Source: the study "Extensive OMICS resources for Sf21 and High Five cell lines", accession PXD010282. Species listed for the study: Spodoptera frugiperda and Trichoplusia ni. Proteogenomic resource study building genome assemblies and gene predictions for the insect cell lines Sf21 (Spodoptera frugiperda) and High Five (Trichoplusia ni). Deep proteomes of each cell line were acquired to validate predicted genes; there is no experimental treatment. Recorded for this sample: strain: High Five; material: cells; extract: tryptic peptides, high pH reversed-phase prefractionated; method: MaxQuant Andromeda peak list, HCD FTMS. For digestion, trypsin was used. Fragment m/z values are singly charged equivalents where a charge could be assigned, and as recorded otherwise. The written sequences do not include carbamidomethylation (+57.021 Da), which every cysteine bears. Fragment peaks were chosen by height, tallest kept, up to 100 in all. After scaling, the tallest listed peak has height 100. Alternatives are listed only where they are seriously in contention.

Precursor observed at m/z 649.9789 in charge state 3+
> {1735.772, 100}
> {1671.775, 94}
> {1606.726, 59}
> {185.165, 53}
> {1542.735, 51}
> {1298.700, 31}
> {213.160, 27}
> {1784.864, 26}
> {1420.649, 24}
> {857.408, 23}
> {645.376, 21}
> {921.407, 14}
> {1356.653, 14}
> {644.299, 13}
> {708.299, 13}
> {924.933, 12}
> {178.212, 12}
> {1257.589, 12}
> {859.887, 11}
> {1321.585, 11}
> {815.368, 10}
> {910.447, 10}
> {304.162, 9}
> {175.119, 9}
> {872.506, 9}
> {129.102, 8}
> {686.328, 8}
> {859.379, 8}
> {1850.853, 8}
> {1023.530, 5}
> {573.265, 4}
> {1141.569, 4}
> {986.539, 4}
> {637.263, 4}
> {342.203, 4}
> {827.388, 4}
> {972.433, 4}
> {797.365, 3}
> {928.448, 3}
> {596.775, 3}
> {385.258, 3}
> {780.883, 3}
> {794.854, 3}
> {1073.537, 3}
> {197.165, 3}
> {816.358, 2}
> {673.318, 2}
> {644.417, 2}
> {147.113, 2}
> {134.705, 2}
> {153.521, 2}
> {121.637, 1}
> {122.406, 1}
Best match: VLEWVERN(deam)GGVAGM(ox)EER (98%)
Modifications: deamidation on N8 and oxidation on M14; Error: -0.4 ppm; Intensity explained: 78%; Bonds covered: 12 of 16; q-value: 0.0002; Taxon: Trichoplusia ni; Residues whose order the peaks leave open: R7-N8, G13-E15
Identified fragments: 175.12 y1; 304.16 y2; 637.26 y5; 708.30 y6; 921.41 y9; 596.78 y11(2+); 1321.59 y12; 1420.65 y13; 1606.73 y14; 1735.77 y15; 924.93 y16(2+); 213.16 b2; 342.20 b3; 1141.57 b10; 573.27 y5-64; 857.41 y9-64; 1257.59 y12-64; 1356.65 y13-64; 1542.74 y14-64; 794.85 y14-18(2+); 1671.78 y15-64; 859.38 y15-18(2+); 859.89 y15-17(2+); 1784.86 y16-64; 185.17 a2; 644.30 parent-17(3+)